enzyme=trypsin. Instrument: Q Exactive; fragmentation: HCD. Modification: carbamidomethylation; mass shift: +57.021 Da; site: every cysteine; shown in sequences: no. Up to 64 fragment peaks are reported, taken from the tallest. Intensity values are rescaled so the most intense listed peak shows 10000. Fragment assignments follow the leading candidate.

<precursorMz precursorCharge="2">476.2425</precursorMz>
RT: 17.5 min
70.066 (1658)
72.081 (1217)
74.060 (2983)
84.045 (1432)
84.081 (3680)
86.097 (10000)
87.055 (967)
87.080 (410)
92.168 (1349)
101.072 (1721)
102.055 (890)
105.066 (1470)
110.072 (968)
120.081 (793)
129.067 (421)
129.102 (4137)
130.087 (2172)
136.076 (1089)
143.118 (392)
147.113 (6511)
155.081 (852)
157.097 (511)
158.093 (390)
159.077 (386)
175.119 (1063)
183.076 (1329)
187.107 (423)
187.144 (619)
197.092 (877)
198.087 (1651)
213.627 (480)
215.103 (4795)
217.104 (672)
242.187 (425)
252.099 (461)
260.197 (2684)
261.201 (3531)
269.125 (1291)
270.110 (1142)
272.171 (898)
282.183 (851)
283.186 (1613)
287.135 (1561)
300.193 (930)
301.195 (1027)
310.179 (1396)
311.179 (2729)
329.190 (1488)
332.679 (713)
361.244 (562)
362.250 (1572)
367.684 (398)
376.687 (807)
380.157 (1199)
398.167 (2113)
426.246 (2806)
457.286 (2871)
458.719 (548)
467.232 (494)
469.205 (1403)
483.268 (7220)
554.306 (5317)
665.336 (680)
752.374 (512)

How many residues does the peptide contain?
It contains 10 residues.

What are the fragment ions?
P immonium 70.066
a1 84.045
Q immonium 101.072
a2 155.081
y1-NH3 158.093
y1 175.119
b2 183.076
b3-H2O 252.099
int(ASQ-H2O) 269.125
b3 270.110
y2 272.171
int(ASQ) 287.135
y3 329.190
y8-NH3++ 376.687
b4-H2O 380.157
b4 398.167
y4 426.246
precursor-H2O++ 467.232
b5 469.205
y5 483.268
y6 554.306
y7-NH3 665.336
y8-NH3 752.374

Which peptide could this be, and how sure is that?
[-17.0265]-QASQAGPGPR [confident]

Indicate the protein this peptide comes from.
Synapsin-1 (Syn1, O88935), residues 603 to 612.